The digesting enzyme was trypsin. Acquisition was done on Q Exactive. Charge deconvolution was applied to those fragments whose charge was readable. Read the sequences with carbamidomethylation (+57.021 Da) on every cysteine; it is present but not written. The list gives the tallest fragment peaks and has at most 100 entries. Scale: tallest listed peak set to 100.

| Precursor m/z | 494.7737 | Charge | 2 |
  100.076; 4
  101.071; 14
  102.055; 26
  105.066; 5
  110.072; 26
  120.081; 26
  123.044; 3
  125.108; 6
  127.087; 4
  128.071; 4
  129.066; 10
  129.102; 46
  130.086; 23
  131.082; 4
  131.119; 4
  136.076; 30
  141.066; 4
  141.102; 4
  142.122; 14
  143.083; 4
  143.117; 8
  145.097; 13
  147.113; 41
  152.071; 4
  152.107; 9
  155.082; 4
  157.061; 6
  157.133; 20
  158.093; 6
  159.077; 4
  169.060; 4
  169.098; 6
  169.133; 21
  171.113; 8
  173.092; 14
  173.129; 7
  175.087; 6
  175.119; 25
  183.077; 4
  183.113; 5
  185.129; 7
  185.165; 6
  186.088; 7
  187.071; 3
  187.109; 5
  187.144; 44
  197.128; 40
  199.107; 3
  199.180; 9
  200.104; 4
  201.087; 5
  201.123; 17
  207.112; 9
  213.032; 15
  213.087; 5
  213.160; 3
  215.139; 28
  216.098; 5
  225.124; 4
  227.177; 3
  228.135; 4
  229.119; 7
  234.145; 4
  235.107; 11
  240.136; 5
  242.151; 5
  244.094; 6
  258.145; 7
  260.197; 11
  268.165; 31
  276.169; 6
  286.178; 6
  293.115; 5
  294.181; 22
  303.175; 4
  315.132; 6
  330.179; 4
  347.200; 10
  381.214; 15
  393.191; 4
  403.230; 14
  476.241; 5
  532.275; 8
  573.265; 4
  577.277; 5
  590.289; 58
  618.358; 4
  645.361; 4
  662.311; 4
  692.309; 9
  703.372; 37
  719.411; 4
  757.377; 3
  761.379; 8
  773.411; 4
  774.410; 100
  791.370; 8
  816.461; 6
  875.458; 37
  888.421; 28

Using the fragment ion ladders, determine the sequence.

At charge 2+, a precursor m/z of 494.7737 gives a neutral mass of 987.533 Da.

y series from the C-terminal end, starting value H2O + H+ (19.018):
y1 175.119: +156.101 = R
y2 276.169: +101.050 = T
y3 347.200: +71.031 = A
y4 476.241: +129.041 = E
y5 590.289: +114.048 = N
y6 703.372: +113.083 = L/I
y7 774.410: +71.038 = A
y8 875.458: +101.048 = T
From the last y ion to the whole peptide (MH+): 113.08 = L/I

Reading from the N-terminal end, the b series starts at a proton (1.007):
b2 215.139: +214.132 = possibly L/I + T (order not shown)
b3 286.178: +71.039 = A

We match the spectrum to LTAINEATR, calculated mass 987.535 Da. Telling L from I takes more than these masses.

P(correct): 99%
Peak identities:
175.12	y(1)
276.17	y(2)
347.20	y(3)
476.24	y(4)
590.29	y(5)
703.37	y(6)
774.41	y(7)
875.46	y(8)
215.14	b(2)
286.18	b(3)
158.09	y(1)-NH3
330.18	y(3)-NH3
573.27	y(5)-NH3
757.38	y(7)-NH3
197.13	b(2)-H2O
268.17	b(3)-H2O
187.14	a(2)
315.13	int. NEA
102.06	imm E